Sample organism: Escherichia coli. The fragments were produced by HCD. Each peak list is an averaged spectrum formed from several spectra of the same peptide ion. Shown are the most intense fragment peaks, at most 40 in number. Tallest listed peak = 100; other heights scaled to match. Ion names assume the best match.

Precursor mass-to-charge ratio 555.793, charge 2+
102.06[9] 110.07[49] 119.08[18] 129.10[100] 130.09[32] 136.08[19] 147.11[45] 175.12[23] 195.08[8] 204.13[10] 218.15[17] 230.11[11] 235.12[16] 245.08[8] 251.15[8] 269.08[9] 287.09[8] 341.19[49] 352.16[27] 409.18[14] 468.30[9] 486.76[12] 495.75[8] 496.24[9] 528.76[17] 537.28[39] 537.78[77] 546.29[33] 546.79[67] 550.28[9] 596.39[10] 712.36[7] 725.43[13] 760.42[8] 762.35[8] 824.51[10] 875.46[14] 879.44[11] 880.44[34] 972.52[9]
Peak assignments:
147.11: y1
218.15: y2
468.30: y4
596.39: y5
725.43: y6
824.51: y7
287.09: b2
129.10: y1-18
130.09: y1-17
269.08: b2-18
762.35: b6-18
546.79: precursor-18(2+)
102.06: immonium E
110.07: immonium H
Putative peptide: [+42.0106]-EDVEKHLAK, probability 99%
Modifications: acetylation on the N-terminus
Elemental formula: C48H79N13O17
Monoisotopic mass: 1109.5717 Da
Backbone bonds with an ion: 6 of 8